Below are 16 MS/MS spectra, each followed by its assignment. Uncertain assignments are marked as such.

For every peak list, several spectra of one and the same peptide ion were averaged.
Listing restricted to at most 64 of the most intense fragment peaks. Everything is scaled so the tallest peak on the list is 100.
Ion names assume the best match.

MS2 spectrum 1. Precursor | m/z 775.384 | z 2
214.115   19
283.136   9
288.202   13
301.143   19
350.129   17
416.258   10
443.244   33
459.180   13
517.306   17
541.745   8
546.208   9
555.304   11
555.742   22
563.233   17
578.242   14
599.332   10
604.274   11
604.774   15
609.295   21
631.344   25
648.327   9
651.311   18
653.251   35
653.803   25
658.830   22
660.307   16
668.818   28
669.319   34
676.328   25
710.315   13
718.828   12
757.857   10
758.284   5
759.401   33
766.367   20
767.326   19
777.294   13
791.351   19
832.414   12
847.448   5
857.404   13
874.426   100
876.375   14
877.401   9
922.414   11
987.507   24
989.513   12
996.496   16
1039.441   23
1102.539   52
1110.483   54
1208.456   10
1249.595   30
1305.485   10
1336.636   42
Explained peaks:
288.20 → y(2) +IR
416.26 → y(3) +Q
517.31 → y(4) +T
631.34 → y(5) +N
759.40 → y(6) +Q
874.43 → y(7) +D
987.51 → y(8) +I
1102.54 → y(9) +D
1249.60 → y(10) +F
1336.64 → y(11) +S
668.82 → y(11)^2+
214.12 → b(2) +NV
301.14 → b(3) +S
563.23 → b(5) +FD
676.33 → b(6) +I
791.35 → b(7) +D
857.40 → y(7)-NH3
660.31 → y(11)-NH3^2+
283.14 → b(3)-H2O
546.21 → b(5)-NH3
648.33 → a(6)
766.37 → prec-H2O^2+
350.13 → internal-SFD
459.18 → internal-DQNT
669.32 → y(11)^2+ isotope
Proposed sequence: NVSFDIDQNTQIR [high, 99%]

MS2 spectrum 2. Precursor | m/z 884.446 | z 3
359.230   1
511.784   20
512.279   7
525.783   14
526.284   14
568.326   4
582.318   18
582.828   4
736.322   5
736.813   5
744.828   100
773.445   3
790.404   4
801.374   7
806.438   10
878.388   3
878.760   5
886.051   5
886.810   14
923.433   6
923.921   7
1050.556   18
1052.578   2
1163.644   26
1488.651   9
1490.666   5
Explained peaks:
359.23 → y(3) +LAR
773.45 → y(7)
1488.65 → y(13)
744.83 → y(13)^2+
801.37 → y(14)^2+ +I
923.43 → y(16)^2+ +PF
806.44 → b(8)
1050.56 → b(10) +PF
525.78 → b(10)^2+
1163.64 → b(11) +I
582.32 → b(11)^2+
736.32 → y(13)-NH3^2+
878.76 → prec-NH3^3+
526.28 → b(10)^2+ isotope
582.83 → b(11)^2+ isotope
736.81 → y(13)-NH3^2+ isotope
923.92 → y(16)^2+ isotope
Proposed sequence: LLLSHGANPFIPNDDC(cam)NTALELAR [low, 60%]

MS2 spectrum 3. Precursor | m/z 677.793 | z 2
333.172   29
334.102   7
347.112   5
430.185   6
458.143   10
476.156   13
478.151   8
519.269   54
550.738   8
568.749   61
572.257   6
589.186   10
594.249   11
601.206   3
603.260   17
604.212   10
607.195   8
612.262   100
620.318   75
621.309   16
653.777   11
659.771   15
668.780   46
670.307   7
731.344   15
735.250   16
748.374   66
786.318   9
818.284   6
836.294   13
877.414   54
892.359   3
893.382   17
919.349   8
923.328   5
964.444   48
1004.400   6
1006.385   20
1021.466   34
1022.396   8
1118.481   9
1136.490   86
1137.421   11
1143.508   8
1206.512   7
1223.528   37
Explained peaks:
333.17 → y(3) +DAK
519.27 → y(5) +SV
620.32 → y(6) +T
748.37 → y(7) +Q
877.41 → y(8) +E
964.44 → y(9) +S
1021.47 → y(10) +G
1136.49 → y(11) +N(deam)
568.75 → y(11)^2+
1223.53 → y(12) +S
612.26 → y(12)^2+
334.10 → b(3) +MSN(deam)
478.15 → b(5) +GS
607.20 → b(6) +E
735.25 → b(7) +Q
836.29 → b(8) +T
923.33 → b(9) +S
1022.40 → b(10) +V
1137.42 → b(11) +D
731.34 → y(7)-NH3
1118.48 → y(11)-H2O
603.26 → y(12)-H2O^2+
589.19 → b(6)-H2O
818.28 → b(8)-H2O
668.78 → prec-H2O^2+
347.11 → internal-SN(deam)GS
Proposed sequence: MSN(deam)GSEQTSVDAK [high, 99%]

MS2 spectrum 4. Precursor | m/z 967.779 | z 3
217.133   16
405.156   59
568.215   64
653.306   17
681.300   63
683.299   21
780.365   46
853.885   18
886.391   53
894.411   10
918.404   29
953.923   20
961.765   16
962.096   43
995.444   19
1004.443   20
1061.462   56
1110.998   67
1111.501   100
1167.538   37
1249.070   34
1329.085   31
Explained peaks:
853.89 → y(15)^2+
918.40 → y(16)^2+ +E
953.92 → y(17)^2+ +A
1004.44 → y(18)^2+ +T
1061.46 → y(19)^2+ +N
1111.00 → y(20)^2+ +V
1167.54 → y(21)^2+ +I
1249.07 → y(22)^2+ +Y
1329.09 → y(23)^2+ +C(cam)
886.39 → y(23)^3+
405.16 → b(3) +MIC(cam)
568.22 → b(4) +Y
681.30 → b(5) +I
780.37 → b(6) +V
894.41 → b(7) +N
995.44 → b(8) +T
217.13 → a(2)
653.31 → a(5)
961.77 → prec-H2O^3+
962.10 → prec-NH3^3+
1111.50 → y(20)^2+ isotope
Proposed sequence: MIC(cam)YIVNTAEYC(cam)HQTSGELAENVAK [fairly high, 90%]

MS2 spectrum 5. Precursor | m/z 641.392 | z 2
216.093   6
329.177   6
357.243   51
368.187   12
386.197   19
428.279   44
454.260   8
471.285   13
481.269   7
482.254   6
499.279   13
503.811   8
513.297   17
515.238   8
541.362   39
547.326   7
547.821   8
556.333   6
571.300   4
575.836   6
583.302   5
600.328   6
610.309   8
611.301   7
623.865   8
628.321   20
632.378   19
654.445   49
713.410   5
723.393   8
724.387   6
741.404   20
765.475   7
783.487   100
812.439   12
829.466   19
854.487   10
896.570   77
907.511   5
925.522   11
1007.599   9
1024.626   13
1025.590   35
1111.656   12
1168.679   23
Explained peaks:
357.24 → y(3) +PIK
428.28 → y(4) +A
541.36 → y(5) +L
654.45 → y(6) +I
783.49 → y(7) +E
896.57 → y(8) +L
1024.63 → y(9) +Q
1111.66 → y(10) +S
556.33 → y(10)^2+
1168.68 → y(11) +G
386.20 → b(4)
499.28 → b(5) +L
628.32 → b(6) +E
741.40 → b(7) +I
854.49 → b(8) +L
925.52 → b(9) +A
765.48 → y(7)-H2O
1007.60 → y(9)-NH3
503.81 → y(9)-H2O^2+
547.33 → y(10)-H2O^2+
547.82 → y(10)-NH3^2+
575.84 → y(11)-H2O^2+
368.19 → b(4)-H2O
481.27 → b(5)-H2O
482.25 → b(5)-NH3
610.31 → b(6)-H2O
611.30 → b(6)-NH3
723.39 → b(7)-H2O
907.51 → b(9)-H2O
471.29 → a(5)
600.33 → a(6)
713.41 → a(7)
632.38 → prec-H2O^2+
216.09 → internal-SQ
329.18 → internal-SQL
724.39 → b(7)-H2O isotope
Proposed sequence: LGSQLEILAPIK [high, 99%]

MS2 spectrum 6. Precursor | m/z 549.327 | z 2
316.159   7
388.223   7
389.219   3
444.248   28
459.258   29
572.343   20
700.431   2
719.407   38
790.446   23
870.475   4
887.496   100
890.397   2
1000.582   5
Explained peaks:
388.22 → y(4)
459.26 → y(5) +A
572.34 → y(6) +L
719.41 → y(7) +F
790.45 → y(8) +A
887.50 → y(9) +P
444.25 → y(9)^2+
1000.58 → y(10) +L
870.48 → y(9)-NH3
316.16 → internal-PAF
389.22 → y(4) isotope
Proposed sequence: PLPAFLAAAAR [high, 99%]

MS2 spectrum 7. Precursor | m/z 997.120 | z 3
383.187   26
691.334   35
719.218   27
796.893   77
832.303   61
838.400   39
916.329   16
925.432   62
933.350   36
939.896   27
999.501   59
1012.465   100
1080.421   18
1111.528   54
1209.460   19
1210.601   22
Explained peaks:
691.33 → y(6)
838.40 → y(7) +F
925.43 → y(8) +S
1012.47 → y(9) +S
1111.53 → y(10) +V
1210.60 → y(11) +V
796.89 → y(15)^2+
719.22 → b(6)
832.30 → b(7) +L
933.35 → b(8) +T
1080.42 → b(9) +F
1209.46 → b(10) +E
916.33 → b(8)-NH3
383.19 → internal-PGVE
Proposed sequence: NMDDENLTFETSPGVEVVSSFDQMGIK [fairly high, 90%]

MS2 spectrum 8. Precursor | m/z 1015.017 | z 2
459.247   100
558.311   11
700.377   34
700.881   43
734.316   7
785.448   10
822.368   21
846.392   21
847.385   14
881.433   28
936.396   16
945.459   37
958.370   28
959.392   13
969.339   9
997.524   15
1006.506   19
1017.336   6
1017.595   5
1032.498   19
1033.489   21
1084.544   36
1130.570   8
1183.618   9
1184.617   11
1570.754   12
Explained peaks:
459.25 → y(5)
558.31 → y(6) +V
785.45 → y(8) +NI
997.52 → y(10) +PD
1084.54 → y(11) +S
1183.62 → y(12) +V
846.39 → b(8)
945.46 → b(9) +V
1032.50 → b(10) +S
1570.75 → b(15)
1006.51 → prec-NH3^2+
847.39 → b(8) isotope
1033.49 → b(10) isotope
1184.62 → y(12) isotope
Proposed sequence: M(ox)VVGDSQIVSPDNIVPSAGK [fairly high, 90%]

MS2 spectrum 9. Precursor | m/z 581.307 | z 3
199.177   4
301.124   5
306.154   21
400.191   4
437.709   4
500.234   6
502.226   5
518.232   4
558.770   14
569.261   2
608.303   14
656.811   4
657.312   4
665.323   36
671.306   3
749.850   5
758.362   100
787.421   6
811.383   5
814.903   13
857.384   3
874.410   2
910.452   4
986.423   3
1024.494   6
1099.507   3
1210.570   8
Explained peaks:
306.15 → y(2) +MR
518.23 → y(4) +PD
874.41 → y(7) +AER
437.71 → y(7)^2+
502.23 → y(8)^2+ +E
558.77 → y(9)^2+ +L
608.30 → y(10)^2+ +V
665.32 → y(11)^2+ +N
758.36 → y(12)^2+ +W
814.90 → y(13)^2+ +I
857.38 → y(7)-NH3
986.42 → y(8)-NH3
1099.51 → y(9)-NH3
656.81 → y(11)-NH3^2+
749.85 → y(12)-NH3^2+
199.18 → a(2)
301.12 → internal-WN
400.19 → internal-WNV
657.31 → y(11)-NH3^2+ isotope
Proposed sequence: LIWNVLEAERPDMR [high, 99%]

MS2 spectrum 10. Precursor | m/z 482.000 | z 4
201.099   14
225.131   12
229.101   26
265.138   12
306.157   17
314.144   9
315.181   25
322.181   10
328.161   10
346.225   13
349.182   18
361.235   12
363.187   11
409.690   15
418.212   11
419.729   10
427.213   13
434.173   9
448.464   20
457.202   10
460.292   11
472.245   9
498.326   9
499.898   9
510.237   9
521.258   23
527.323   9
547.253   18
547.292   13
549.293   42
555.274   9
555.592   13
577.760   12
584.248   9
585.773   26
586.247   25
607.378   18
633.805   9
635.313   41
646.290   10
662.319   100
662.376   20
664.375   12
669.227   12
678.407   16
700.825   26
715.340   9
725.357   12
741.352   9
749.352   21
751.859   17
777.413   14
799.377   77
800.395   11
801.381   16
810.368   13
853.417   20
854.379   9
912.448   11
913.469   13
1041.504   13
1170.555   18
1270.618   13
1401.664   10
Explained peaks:
306.16 → y(2) +MR
662.32 → y(5) +NLE
799.38 → y(6) +H
912.45 → y(7) +I
1041.50 → y(8) +E
521.26 → y(8)^2+
1170.56 → y(9) +E
585.77 → y(9)^2+
635.31 → y(10)^2+ +V
700.83 → y(11)^2+ +M
749.35 → y(12)^2+ +P
499.90 → y(12)^3+
555.27 → b(9)-NH3^2+
801.38 → b(13)-H2O^2+
328.16 → internal-PMV
457.20 → internal-PMVE
586.25 → internal-PMVEE
Proposed sequence: LWKPMVEEIHNLEMR [high, 99%]

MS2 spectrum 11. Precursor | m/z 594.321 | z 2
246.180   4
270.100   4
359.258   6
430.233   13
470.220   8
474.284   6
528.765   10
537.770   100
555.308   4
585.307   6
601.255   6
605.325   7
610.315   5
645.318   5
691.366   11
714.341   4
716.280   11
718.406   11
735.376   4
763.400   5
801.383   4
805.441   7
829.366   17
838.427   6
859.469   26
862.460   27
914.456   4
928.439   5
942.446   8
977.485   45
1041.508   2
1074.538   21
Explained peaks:
246.18 → y(2) +VK
359.26 → y(3) +I
474.28 → y(4) +D
605.33 → y(5) +M
718.41 → y(6) +L
805.44 → y(7) +S
862.46 → y(8) +G
977.49 → y(9) +D
1074.54 → y(10) +P
537.77 → y(10)^2+
470.22 → b(5)
714.34 → b(7) +LM
829.37 → b(8) +D
942.45 → b(9) +I
1041.51 → b(10) +V
528.77 → y(10)-H2O^2+
914.46 → a(9)
585.31 → prec-H2O^2+
270.10 → internal-PDG
601.26 → internal-PDGSLM
Proposed sequence: LPDGSLMDIVK [high, 99%]

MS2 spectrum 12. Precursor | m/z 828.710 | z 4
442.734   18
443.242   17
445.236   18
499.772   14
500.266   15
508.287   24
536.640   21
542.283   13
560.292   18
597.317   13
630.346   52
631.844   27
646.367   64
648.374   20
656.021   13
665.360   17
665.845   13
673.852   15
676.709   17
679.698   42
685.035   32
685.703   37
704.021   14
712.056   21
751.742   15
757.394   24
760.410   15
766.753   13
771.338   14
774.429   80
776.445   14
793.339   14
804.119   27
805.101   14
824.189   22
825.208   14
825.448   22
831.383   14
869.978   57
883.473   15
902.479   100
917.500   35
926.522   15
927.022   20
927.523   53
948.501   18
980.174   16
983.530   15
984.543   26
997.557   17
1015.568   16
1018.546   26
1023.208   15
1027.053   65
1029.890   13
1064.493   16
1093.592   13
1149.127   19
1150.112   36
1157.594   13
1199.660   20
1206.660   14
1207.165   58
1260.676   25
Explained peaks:
646.37 → y(6)
774.43 → y(7) +Q
902.48 → y(8) +Q
1015.57 → y(9) +L
508.29 → y(9)^2+
630.35 → y(11)^2+ +PF
673.85 → y(12)^2+ +S
536.64 → b(14)^3+
869.98 → b(15)^2+ +M
926.52 → b(16)^2+ +L
983.53 → b(17)^2+ +N
656.02 → b(17)^3+
1027.05 → b(18)^2+ +S
685.04 → b(18)^3+
1149.13 → b(20)^2+ +PF
804.12 → b(21)^3+ +L
757.39 → y(7)-NH3
442.73 → y(8)-H2O^2+
443.24 → y(8)-NH3^2+
997.56 → y(9)-H2O
499.77 → y(9)-NH3^2+
665.36 → y(12)-NH3^2+
1206.66 → y(21)-H2O^2+
917.50 → b(16)-H2O^2+
1018.55 → b(18)-NH3^2+
1260.68 → b(22)-H2O^2+
824.19 → prec-H2O^4+
445.24 → internal-SPFL
500.27 → y(9)-NH3^2+ isotope
927.02 → b(16)^2+ isotope
Proposed sequence: NILLESVLHHILPQMLNSPFLQQTADLVK [fairly high, 90%]

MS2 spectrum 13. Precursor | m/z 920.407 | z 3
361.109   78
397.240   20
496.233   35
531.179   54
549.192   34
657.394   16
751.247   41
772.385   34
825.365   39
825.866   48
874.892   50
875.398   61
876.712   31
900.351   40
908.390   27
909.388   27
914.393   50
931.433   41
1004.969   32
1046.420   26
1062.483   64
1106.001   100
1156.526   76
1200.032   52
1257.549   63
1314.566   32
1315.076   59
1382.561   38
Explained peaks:
496.23 → y(4)
772.39 → y(6) +LY
825.37 → y(13)^2+
874.89 → y(14)^2+ +V
931.43 → y(15)^2+ +I
1004.97 → y(16)^2+ +F
1062.48 → y(17)^2+ +D
1106.00 → y(18)^2+ +S
1156.53 → y(19)^2+ +T
1200.03 → y(20)^2+ +S
1257.55 → y(21)^2+ +D
1314.57 → y(22)^2+ +N
876.71 → y(22)^3+
361.11 → b(3) +MND
549.19 → b(5) +ST
751.25 → b(7) +SD
531.18 → b(5)-H2O
914.39 → prec-H2O^3+
825.87 → y(13)^2+ isotope
875.40 → y(14)^2+ isotope
1315.08 → y(22)^2+ isotope
Proposed sequence: MNDSTSDFIVC(cam)QTHDHVLYFSDK [high, 99%]

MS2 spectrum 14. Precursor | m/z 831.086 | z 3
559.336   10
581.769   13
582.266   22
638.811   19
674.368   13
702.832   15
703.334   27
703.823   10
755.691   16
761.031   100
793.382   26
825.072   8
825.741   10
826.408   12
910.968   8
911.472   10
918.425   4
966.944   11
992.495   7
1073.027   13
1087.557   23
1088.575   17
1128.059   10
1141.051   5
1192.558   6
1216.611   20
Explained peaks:
559.34 → y(5)
674.37 → y(6) +D
1087.56 → y(9) +WNL
1216.61 → y(10) +E
910.97 → y(16)^2+
1141.05 → y(19)^2+ +HYC(cam)
761.03 → y(19)^3+
793.38 → y(20)^3+ +P
581.77 → b(10)^2+
702.83 → b(12)^2+ +LE
966.94 → b(16)^2+
825.07 → prec-H2O^3+
911.47 → y(16)^2+ isotope
1088.58 → y(9) isotope
Proposed sequence: LPHYC(cam)PVSAHLEWNLDGLLEK [fairly high, 90%]

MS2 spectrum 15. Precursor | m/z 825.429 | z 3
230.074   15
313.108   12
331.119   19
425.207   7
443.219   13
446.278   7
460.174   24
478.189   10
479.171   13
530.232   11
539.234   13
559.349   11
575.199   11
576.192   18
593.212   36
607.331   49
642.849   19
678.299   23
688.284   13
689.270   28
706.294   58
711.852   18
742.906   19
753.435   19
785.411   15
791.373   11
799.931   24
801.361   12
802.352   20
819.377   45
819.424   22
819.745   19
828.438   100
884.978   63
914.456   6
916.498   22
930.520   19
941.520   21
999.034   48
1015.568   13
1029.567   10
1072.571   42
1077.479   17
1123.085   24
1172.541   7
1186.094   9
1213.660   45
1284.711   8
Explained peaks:
446.28 → y(3) +WIK
559.35 → y(4) +L
753.44 → y(6) +GH
916.50 → y(7) +Y
1029.57 → y(8) +I
1213.66 → y(10) +PS
607.33 → y(10)^2+
1284.71 → y(11) +A
642.85 → y(11)^2+
742.91 → y(13)^2+ +SL
799.93 → y(14)^2+ +N
828.44 → y(15)^2+ +G
884.98 → y(16)^2+ +L
941.52 → y(17)^2+ +L
999.03 → y(18)^2+ +D
1072.57 → y(19)^2+ +F
1123.09 → y(20)^2+ +T
230.07 → b(2) +ND
331.12 → b(3) +T
478.19 → b(4) +F
593.21 → b(5) +D
706.29 → b(6) +L
819.38 → b(7) +L
1077.48 → b(10) +GNS
313.11 → b(3)-H2O
460.17 → b(4)-H2O
575.20 → b(5)-H2O
576.19 → b(5)-NH3
688.28 → b(6)-H2O
689.27 → b(6)-NH3
801.36 → b(7)-H2O
802.35 → b(7)-NH3
1172.54 → b(11)-H2O
678.30 → a(6)
791.37 → a(7)
819.42 → prec-H2O^3+
819.75 → prec-NH3^3+
479.17 → internal-DTFD
Proposed sequence: NDTFDLLGNSLAPSIYGHLWIK [high, 99%]

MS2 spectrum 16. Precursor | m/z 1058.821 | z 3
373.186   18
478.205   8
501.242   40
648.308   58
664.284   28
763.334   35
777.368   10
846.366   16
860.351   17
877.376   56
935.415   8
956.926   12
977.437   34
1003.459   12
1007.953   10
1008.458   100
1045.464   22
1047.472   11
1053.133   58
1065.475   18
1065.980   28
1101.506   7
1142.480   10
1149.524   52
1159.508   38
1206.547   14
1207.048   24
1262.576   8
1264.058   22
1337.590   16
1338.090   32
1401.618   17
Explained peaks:
478.21 → y(4)
664.28 → y(5) +W
777.37 → y(6) +I
1003.46 → y(8) +PE
1262.58 → y(11) +TTG
846.37 → y(14)^2+ +HYE
1008.46 → y(17)^2+ +PQV
1065.48 → y(18)^2+ +N
1149.52 → y(20)^2+ +PA
1206.55 → y(21)^2+ +N
1264.06 → y(22)^2+ +D
1337.59 → y(23)^2+ +F
1401.62 → y(24)^2+ +Q
977.44 → y(25)^3+ +Q
373.19 → b(3) +MLQ
501.24 → b(4) +Q
648.31 → b(5) +F
763.33 → b(6) +D
877.38 → b(7) +N
1045.46 → b(9) +PA
1159.51 → b(10) +N
956.93 → b(16)^2+
860.35 → b(7)-NH3
1142.48 → b(10)-NH3
1053.13 → prec-NH3^3+
1065.98 → y(18)^2+ isotope
1207.05 → y(21)^2+ isotope
1338.09 → y(23)^2+ isotope
Proposed sequence: MLQQFDNPANPQVHYETTGPEIWEDSK [high, 99%]

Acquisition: The specimen is from Zea mays. Ions fragmented via CID.